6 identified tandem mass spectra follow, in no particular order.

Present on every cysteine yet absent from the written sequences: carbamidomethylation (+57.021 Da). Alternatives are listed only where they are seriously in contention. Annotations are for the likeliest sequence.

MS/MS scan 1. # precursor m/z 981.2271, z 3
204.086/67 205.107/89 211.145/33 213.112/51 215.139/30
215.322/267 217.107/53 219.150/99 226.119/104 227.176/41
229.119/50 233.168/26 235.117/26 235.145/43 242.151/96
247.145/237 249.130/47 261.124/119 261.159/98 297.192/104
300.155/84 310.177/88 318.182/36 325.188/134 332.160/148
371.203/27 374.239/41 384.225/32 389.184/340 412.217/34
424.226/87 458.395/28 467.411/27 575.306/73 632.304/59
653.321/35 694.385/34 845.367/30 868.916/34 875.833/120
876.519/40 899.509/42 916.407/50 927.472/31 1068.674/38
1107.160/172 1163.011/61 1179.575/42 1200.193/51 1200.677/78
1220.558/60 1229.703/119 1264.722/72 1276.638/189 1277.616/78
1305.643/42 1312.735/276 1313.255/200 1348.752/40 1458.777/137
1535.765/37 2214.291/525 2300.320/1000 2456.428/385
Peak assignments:
374.239	y3
1068.674	y9
1107.160	y19++
2300.320	y20
1200.193	y21++
2456.428	y22
1312.735	y24++
247.145	b2
318.182	b3
219.150	a2
226.119	internal PAG
325.188	internal PAGV
412.217	internal PAGVS
Top candidate: VFAPAGVSPTVMNLYRGILNILQLNLK
How sure: probable
Calculated monoisotopic mass: 2940.6623 Da | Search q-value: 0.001

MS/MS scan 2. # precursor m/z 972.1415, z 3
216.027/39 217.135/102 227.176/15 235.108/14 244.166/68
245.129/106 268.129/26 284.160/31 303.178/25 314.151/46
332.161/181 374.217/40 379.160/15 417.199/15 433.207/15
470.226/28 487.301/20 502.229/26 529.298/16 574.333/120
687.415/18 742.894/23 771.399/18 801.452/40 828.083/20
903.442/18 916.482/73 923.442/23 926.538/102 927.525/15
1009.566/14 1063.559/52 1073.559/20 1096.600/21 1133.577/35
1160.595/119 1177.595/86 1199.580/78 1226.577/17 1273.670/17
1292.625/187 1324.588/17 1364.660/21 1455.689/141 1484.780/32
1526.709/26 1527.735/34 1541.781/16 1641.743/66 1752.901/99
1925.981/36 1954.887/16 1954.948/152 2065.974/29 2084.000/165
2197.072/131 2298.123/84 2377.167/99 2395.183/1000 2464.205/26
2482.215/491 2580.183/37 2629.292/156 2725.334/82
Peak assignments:
244.166	y2
529.298	y5
923.442	y9
1133.577	y11
1752.901	y16
1954.948	y18
2084.000	y19
2197.072	y20
2298.123	y21
2395.183	y22
2482.215	y23
2629.292	y24
433.207	b4
2065.974	y19-H2O
2377.167	y22-H2O
2464.205	y23-H2O
268.129	b3-H2O
502.229	b5-H2O
217.135	internal PF-CO
235.108	internal FS
245.129	internal PF
314.151	internal SPF-H2O
332.161	internal SPF
Top candidate: TSPFSPTLESDSQTFRPISSGYSPTPK
How sure: probable
Calculated monoisotopic mass: 2913.4032 Da | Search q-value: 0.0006

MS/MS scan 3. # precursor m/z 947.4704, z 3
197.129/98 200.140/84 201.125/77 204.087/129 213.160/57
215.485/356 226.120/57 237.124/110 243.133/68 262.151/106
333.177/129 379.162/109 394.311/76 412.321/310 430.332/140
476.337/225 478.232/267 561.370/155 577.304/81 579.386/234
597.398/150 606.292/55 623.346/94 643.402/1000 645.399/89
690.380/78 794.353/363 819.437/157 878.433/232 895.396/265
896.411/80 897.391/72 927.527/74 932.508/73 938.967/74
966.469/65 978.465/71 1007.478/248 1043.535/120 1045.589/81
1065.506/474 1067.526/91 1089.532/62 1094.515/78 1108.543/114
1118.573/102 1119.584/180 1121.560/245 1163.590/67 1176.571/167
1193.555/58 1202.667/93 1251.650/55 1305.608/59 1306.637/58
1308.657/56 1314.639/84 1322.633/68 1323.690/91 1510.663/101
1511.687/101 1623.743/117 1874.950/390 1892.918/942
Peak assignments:
333.177	y3
606.292	y5
794.353	y7
895.396	y8
1065.506	y10
1193.555	y11
1322.633	y12
1510.663	y14
1623.743	y15
379.162	b3
478.232	b4
577.304	b5
690.380	b6
1118.573	b11
966.469	y18-H2O++
237.124	a2
Top candidate: TYNVVLGSGQVVIGMEQGLTGMCIGEK
How sure: secure
Calculated monoisotopic mass: 2839.3918 Da | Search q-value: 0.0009

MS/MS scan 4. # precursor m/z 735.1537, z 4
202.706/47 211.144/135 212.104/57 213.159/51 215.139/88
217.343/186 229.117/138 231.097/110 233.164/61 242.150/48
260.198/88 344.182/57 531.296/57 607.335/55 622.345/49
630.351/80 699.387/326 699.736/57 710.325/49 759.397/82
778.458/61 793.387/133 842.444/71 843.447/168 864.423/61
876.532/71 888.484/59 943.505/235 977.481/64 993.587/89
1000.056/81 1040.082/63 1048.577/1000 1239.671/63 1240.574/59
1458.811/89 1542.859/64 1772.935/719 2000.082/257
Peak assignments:
531.296	y4
630.351	y5
993.587	y8
843.447	y14++
1772.935	y15
943.505	y16++
1000.056	y17++
1048.577	y18++
699.387	y18+++
842.444	b7
1040.082	y18-NH3++
211.144	internal PL
213.159	internal LV
231.097	internal TE
242.150	internal LQ
344.182	internal TEL
Top candidate: ALQTELWPLLSAEQNHLLHLVVQER
How sure: probable
Calculated monoisotopic mass: 2936.5872 Da | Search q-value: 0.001

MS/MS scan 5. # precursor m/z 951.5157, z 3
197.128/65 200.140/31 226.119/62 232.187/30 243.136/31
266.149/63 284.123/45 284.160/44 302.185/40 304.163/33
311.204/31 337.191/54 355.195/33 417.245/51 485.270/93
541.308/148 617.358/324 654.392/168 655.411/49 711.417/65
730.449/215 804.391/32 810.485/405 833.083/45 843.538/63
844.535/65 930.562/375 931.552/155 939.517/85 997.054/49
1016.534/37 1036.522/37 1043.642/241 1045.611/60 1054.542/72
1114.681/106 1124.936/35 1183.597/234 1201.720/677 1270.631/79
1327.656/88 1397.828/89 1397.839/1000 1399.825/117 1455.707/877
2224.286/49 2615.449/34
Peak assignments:
304.163	y2
417.245	y3
617.358	y5
730.449	y6
843.538	y7
930.562	y8
1043.642	y9
1114.681	y10
1201.720	y11
1397.839	y13
541.308	b5
654.392	b6
711.417	b7
810.485	b8
939.517	b9
1054.542	b10
1183.597	b11
1270.631	b12
1327.656	b13
1455.707	b14
197.128	internal PV
226.119	internal QP
243.136	internal LE
266.149	internal PVS-H2O
284.160	internal PVS
355.195	internal PVSA
844.535	y7 isotope
Top candidate: RGDVILGVEDESGQPVSALSILSLLER
How sure: secure
Calculated monoisotopic mass: 2851.5291 Da | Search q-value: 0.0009

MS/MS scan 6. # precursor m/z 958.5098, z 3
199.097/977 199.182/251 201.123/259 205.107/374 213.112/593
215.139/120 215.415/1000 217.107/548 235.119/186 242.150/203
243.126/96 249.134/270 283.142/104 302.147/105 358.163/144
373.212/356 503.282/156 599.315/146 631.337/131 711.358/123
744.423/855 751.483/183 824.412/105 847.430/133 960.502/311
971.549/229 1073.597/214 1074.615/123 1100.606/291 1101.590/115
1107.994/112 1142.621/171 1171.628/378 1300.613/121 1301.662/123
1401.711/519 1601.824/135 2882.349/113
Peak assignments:
503.282	y5
631.337	y6
744.423	y7
971.549	y9
1100.606	y10
1171.628	y11
1401.711	y13
1601.824	y15
599.315	b5
847.430	b7
960.502	b8
1073.597	b9
201.123	y2-NH3
199.182	a2
242.150	internal AVA
358.163	internal LDE
Top candidate: LLDEQFTLLQATVTEAENIIQDAVAK
How sure: probable
Calculated monoisotopic mass: 2872.5070 Da | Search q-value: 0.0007

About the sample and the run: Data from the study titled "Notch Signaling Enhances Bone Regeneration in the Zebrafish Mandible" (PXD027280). The sample originates from Danio rerio. Homogenized mandible tissue protein (200 µg) digested by FASP with LysC and trypsin, C18 desalted; nanoUPLC 180 min reversed-phase gradient on Q Exactive HF, positive ESI, Top15 data-dependent HCD. The protein sample was treated with trypsin for digestion. Note that the instrument was Q Exactive HF. The software merged each recognised isotope cluster into one peak at charge 1.